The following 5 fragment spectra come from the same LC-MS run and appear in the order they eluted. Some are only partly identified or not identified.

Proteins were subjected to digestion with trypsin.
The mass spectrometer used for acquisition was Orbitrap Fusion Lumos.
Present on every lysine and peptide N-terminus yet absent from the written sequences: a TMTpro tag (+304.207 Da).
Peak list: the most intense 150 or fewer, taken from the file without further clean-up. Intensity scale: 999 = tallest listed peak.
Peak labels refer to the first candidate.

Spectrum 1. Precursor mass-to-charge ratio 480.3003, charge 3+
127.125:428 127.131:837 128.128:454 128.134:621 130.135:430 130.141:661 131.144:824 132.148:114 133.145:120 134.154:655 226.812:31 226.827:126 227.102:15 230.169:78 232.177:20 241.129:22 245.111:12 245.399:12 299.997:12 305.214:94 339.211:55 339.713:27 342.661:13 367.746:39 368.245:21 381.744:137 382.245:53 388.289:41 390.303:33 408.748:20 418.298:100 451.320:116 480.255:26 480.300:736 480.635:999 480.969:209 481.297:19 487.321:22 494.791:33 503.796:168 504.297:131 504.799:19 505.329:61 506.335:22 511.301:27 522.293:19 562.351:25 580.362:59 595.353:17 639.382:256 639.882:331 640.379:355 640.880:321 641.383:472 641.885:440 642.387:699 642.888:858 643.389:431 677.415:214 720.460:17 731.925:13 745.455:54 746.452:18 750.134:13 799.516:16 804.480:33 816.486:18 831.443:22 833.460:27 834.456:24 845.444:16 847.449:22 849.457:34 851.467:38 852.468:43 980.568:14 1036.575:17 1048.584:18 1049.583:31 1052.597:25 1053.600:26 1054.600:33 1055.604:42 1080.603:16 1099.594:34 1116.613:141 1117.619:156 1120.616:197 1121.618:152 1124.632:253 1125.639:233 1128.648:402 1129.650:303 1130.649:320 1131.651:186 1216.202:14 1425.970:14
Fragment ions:
127.125  tag reporter
127.131  tag reporter
128.128  tag reporter
128.134  tag reporter
130.135  tag reporter
130.141  tag reporter
131.144  tag reporter
132.148  tag reporter
133.145  tag reporter
134.154  tag reporter
305.214  intact tag
339.211  y3^2
339.713  y3^2 M+1
381.744  b4^2
382.245  b4^2 M+1
390.303  a1
408.748  y4-NH3^2
418.298  b1
451.320  y1
480.300  precursor^3
480.635  precursor^3 M+1
480.969  precursor^3 M+2
487.321  b2-H2O
494.791  b6^2
505.329  b2
506.335  b2 M+1
511.301  y6^2
562.351  y2-H2O
580.362  y2
677.415  y3
745.455  b4-NH3
746.452  b4-NH3 M+1
816.486  y4-NH3
Candidates, best first:
  LSTRPEK	90%
Matched intensity: 51%

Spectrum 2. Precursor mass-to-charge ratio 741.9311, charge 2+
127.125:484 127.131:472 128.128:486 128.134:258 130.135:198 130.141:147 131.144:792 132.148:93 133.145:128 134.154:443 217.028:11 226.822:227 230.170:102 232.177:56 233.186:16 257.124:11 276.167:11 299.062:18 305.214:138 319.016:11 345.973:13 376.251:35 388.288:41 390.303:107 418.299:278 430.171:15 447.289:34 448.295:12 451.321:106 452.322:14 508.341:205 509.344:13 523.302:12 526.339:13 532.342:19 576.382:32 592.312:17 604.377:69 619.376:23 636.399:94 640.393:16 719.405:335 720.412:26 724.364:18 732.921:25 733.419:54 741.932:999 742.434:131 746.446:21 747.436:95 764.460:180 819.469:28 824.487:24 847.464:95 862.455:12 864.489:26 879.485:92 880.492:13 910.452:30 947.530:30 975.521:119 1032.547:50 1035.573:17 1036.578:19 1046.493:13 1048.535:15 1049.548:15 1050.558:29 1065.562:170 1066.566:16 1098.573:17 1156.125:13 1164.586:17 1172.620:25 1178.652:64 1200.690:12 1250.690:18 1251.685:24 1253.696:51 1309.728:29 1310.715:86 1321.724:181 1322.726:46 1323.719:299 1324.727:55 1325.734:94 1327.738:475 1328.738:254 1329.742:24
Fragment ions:
127.125  tag reporter
127.131  tag reporter
128.128  tag reporter
128.134  tag reporter
130.135  tag reporter
130.141  tag reporter
131.144  tag reporter
132.148  tag reporter
133.145  tag reporter
134.154  tag reporter
257.124  int. QQ
305.214  intact tag
390.303  a1
418.299  b1
430.171  int. WDQ
451.321  y1
452.322  y1 M+1
508.341  y2
509.344  y2 M+1
576.382  a2
604.377  b2
619.376  y3-NH3
636.399  y3
719.405  b3
720.412  b3 M+1
732.921  precursor-H2O^2
733.419  precursor-NH3^2
741.932  precursor^2
742.434  precursor^2 M+1
746.446  y4-H2O
747.436  y4-NH3
764.460  y4
819.469  a4
847.464  b4
862.455  y5-NH3
879.485  y5
880.492  y5 M+1
947.530  a5
975.521  b5
1032.547  b6
1048.535  y6-NH3
1049.548  y6-NH3 M+1
1065.562  y6
1066.566  y6 M+1
Candidates, best first:
  LWDQQGK	75%
  IWDQQGK	20%
Leucine and isoleucine cannot be told apart here.

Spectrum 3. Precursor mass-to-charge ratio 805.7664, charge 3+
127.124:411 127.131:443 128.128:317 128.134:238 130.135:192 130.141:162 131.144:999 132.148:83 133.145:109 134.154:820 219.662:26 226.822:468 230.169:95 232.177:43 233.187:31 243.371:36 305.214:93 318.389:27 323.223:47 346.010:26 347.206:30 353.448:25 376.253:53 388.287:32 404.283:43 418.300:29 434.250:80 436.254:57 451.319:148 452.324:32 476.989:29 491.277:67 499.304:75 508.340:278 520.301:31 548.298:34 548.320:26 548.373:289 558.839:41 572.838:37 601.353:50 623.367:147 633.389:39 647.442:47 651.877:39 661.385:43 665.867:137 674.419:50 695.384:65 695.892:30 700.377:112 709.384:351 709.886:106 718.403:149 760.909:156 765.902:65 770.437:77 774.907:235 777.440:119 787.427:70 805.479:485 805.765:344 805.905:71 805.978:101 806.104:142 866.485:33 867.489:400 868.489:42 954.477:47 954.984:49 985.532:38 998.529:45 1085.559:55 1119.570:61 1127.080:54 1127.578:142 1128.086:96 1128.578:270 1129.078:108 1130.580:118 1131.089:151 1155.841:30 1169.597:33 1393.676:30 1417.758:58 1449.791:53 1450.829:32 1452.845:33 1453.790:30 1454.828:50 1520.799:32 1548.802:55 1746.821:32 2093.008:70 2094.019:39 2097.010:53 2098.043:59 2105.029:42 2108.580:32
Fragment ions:
127.124  tag reporter
127.131  tag reporter
128.128  tag reporter
128.134  tag reporter
130.135  tag reporter
130.141  tag reporter
131.144  tag reporter
132.148  tag reporter
133.145  tag reporter
134.154  tag reporter
305.214  intact tag
434.250  y5^2
436.254  b1
451.319  y1
452.324  y1 M+1
499.304  b3^2
508.340  y2
572.838  b4^2
601.353  b5^2
623.367  y3
665.867  b6^2
700.377  b7-H2O^2
709.384  b7^2
709.886  b7^2 M+1
765.902  b8-H2O^2
770.437  y4
774.907  b8^2
805.765  precursor^3
806.104  precursor^3 M+1
867.489  y5
868.489  y5 M+1
954.477  b11^2
954.984  b11^2 M+1
998.529  y6
1085.559  y7
1417.758  b7
1520.799  a8
1548.802  b8
Candidates, best first:
  MKEFGESMPFDGK	99%
Matched intensity: 60%

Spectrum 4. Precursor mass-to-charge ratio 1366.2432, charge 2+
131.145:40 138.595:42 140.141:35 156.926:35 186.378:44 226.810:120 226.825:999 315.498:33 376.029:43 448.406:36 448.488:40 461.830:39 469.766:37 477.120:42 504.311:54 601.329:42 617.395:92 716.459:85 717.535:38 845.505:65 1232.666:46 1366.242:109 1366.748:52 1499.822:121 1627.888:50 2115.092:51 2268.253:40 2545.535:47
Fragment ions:
131.145  tag reporter
504.311  b2
601.329  y5
617.395  b3
716.459  b4
845.505  b5
1232.666  b8
1366.242  precursor^2
1366.748  precursor^2 M+1
1499.822  y15
1627.888  y16
2115.092  y20
Candidates, best first:
  QALVEQMQPGSAALIFAAPEVTR	90%
Matched intensity: 33%

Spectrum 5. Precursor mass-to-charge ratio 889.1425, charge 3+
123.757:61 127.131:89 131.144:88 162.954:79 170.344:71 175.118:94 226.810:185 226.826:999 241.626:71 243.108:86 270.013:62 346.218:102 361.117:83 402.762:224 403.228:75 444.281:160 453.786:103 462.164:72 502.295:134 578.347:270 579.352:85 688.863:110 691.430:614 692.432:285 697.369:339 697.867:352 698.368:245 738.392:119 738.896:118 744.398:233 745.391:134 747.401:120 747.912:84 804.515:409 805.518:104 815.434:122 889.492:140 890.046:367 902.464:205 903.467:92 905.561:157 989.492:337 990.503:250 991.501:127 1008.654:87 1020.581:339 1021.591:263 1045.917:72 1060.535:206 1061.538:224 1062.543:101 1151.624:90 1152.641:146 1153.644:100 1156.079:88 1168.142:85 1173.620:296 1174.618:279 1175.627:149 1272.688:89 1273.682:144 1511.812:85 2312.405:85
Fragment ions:
127.131  tag reporter
131.144  tag reporter
175.118  y1
243.108  int. NQ
361.117  int. DMN
403.228  y3
462.164  int. TDMN
502.295  y4
578.347  b3
579.352  b3 M+1
691.430  b4
692.432  b4 M+1
744.398  y7
804.515  b5
805.518  b5 M+1
815.434  y8
902.464  y9
903.467  y9 M+1
905.561  b6
989.492  y10
990.503  y10 M+1
991.501  y10 M+2
1020.581  b7
1021.591  b7 M+1
1060.535  y11
1061.538  y11 M+1
1062.543  y11 M+2
1151.624  b8
1173.620  y12
1174.618  y12 M+1
1175.627  y12 M+2
1272.688  y13
Candidates, best first:
  TTALLTDMNQVLASSAGNAVEVR	99%
Matched intensity: 54%